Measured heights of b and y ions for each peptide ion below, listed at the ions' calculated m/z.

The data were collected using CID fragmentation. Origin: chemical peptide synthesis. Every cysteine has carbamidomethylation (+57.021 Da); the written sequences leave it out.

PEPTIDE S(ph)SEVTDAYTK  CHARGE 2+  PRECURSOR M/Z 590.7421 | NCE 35
- 698.336;999 (y6)
- 797.404;539 (y7)
- 483.149;480 (b4)
- 384.080;360 (b3)
- 699.223;330 (b6)
- 411.224;170 (y3)
- 248.160;130 (y2)
- 482.261;130 (y4)
- 597.288;130 (y5)
- 255.038;110 (b2)
- 926.447;80 (y8)
- 933.324;70 (b8)
- 463.727;60 (y8++)
- 770.260;50 (b7)
- 1034.371;50 (b9)
- 399.206;40 (y7++)
- 299.148;20 (y5++)
- 349.671;20 (y6++)
- 507.243;20 (y9++)
- 584.196;10 (b5)

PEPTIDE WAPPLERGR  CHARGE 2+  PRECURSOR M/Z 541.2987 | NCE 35
- 412.741;999 (y7++)
- 824.474;80 (y7)
- 448.259;70 (y8++)
- 727.421;60 (y6)
- 364.214;50 (y6++)
- 388.242;50 (y3)
- 258.124;30 (b2)
- 694.356;30 (b6)
- 232.140;20 (y2)
- 355.176;20 (b3)

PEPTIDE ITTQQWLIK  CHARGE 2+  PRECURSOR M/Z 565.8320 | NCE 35
- 458.766;999 (y7++)
- 916.525;677 (y7)
- 687.419;370 (y5)
- 815.477;290 (y6)
- 559.360;274 (y4)
- 260.197;242 (y2)
- 984.551;226 (b8)
- 509.290;210 (y8++)
- 215.139;193 (b2)
- 373.281;161 (y3)
- 871.467;145 (b7)
- 408.242;97 (y6++)
- 444.245;81 (b4)
- 758.383;81 (b6)
- 1017.573;81 (y8)
- 316.187;32 (b3)
- 572.304;32 (b5)
- 344.213;16 (y5++)

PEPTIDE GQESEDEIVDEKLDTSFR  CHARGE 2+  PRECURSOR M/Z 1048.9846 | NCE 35
- 995.516;999 (y8)
- 1209.611;829 (y10)
- 1110.543;749 (y9)
- 510.267;460 (y4)
- 866.473;370 (y7)
- 738.378;340 (y6)
- 891.923;310 (y15++)
- 1322.695;310 (y11)
- 1587.702;310 (b14)
- 1451.738;280 (y12)
- 625.294;260 (y5)
- 956.445;180 (y16++)
- 1102.453;180 (b10)
- 888.358;160 (b8)
- 1472.675;150 (b13)
- 1566.765;150 (y13)
- 987.427;130 (b9)
- 783.886;90 (y13++)
- 1231.496;90 (b11)
- 848.407;80 (y14++)
- 409.219;60 (y3)
- 646.231;60 (b6)
- 775.274;50 (b7)
- 1020.474;50 (y17++)
- 1359.591;50 (b12)
- 726.372;40 (y12++)
- 1688.750;40 (b15)
- 1782.839;40 (y15)
- 531.205;30 (b5)
- 402.162;20 (b4)
- 844.878;20 (b15++)
- 961.929;20 (b17++)
- 1695.807;20 (y14)
- 315.130;10 (b3)
- 605.309;10 (y10++)
- 661.851;10 (y11++)
- 1911.882;10 (y16)

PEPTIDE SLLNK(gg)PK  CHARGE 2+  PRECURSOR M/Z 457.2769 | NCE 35
- 713.430;999 (y5)
- 600.346;619 (y4)
- 201.123;400 (b2)
- 357.219;330 (y5++)
- 486.303;220 (y3)
- 244.166;190 (y2)
- 428.250;170 (b4)
- 670.388;170 (b5)
- 314.207;140 (b3)
- 413.761;90 (y6++)
- 384.224;20 (b6++)
- 767.441;20 (b6)
- 147.113;10 (y1)

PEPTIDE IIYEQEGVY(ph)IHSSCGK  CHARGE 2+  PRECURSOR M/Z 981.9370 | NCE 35
- 1187.491;999 (y10)
- 932.472;889 (b8)
- 1031.402;839 (y8)
- 868.853;719 (y14++)
- 675.288;340 (y6)
- 788.372;320 (y7)
- 1425.645;290 (b11)
- 538.229;260 (y5)
- 1175.502;200 (b9)
- 1316.534;190 (y11)
- 925.395;180 (y15++)
- 776.383;160 (b6)
- 908.884;140 (b15++)
- 1130.470;140 (y9)
- 1288.586;140 (b10)
- 787.321;130 (y13++)
- 451.197;100 (y4)
- 647.340;100 (b5)
- 713.326;70 (b11++)
- 833.404;70 (b7)
- 519.281;60 (b4)
- 1736.699;60 (y14)
- 390.239;40 (b3)
- 722.800;40 (y12++)
- 1512.677;40 (b12)
- 1573.635;40 (y13)
- 364.165;30 (y3)
- 594.249;30 (y10++)
- 1599.709;30 (b13)
- 1759.740;30 (b14)
- 800.358;20 (b13++)
- 880.373;20 (b14++)
- 1444.593;20 (y12)
- 516.204;10 (y8++)
- 565.739;10 (y9++)
- 1816.761;10 (b15)

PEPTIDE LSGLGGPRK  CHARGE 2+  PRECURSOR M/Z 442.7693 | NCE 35
- 342.711;999 (y7++)
- 514.310;889 (y5)
- 386.227;769 (y8++)
- 684.415;350 (y7)
- 457.288;190 (y4)
- 258.145;150 (b3)
- 771.447;130 (y8)
- 400.267;100 (y3)
- 627.394;90 (y6)
- 201.123;80 (b2)
- 371.229;80 (b4)
- 314.200;70 (y6++)
- 738.426;70 (b8)
- 428.250;60 (b5)
- 257.658;30 (y5++)
- 369.716;30 (b8++)
- 147.113;20 (y1)